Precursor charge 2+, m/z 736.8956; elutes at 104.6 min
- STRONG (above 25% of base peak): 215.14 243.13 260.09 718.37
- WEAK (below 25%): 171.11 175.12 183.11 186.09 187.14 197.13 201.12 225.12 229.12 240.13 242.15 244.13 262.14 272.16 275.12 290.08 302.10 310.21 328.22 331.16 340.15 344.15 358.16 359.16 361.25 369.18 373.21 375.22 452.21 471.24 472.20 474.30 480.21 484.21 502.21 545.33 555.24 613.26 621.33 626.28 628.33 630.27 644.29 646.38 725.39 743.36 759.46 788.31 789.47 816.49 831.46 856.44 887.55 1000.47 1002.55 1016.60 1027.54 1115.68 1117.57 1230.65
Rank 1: IELDDAGITAVIDK [near certain, 99%]
Elemental formula: C64H109N15O24
Precursor error: -0.2 ppm
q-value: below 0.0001
Source protein: GatB/YqeY domain-containing protein (Rmet_2608, Q1LK41)
Location: 42-55
Organism: Cupriavidus metallidurans
Neutral mass: 1471.777 Da
Stretches of unproven order: I1-E2, D5-A6, D13-K14
Labelled peaks:
int. GI	171.11
int. LD-CO	201.12
a2	215.14
b2-H2O	225.12
int. LD	229.12
int. AGI	242.15
b2	243.13
y2	262.14
int. GIT	272.16
int. DDA	302.10
a3	328.22
int. ELD-H2O	340.15
int. LDD	344.15
int. ELD	358.16
y3	375.22
b4	471.24
y4	474.30
y5	545.33
y6	646.38
y7	759.46
y8	816.49
y10	1002.55
y11	1117.57
y12	1230.65
Another precursor seems to contribute: SGDVVNLDITVITK/2 at m/z 737.41, with b3 260.09, y3 361.25, y7 789.47, y9 1016.60

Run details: The sample derives from Cupriavidus metallidurans CH34. Ultrasonication, ultracentrifugation into soluble and membrane fractions, SP3 digestion with trypsin/Lys-C, C18 cleanup; 180 min nanoLC gradient, Orbitrap Exploris 480 with FAIMS, label-free. Recorded for this sample: medium: Tris-buffered mineral salt medium with sodium gluconate. Protein digestion was performed with trypsin. Instrument and fragmentation method: Orbitrap Exploris 480, HCD.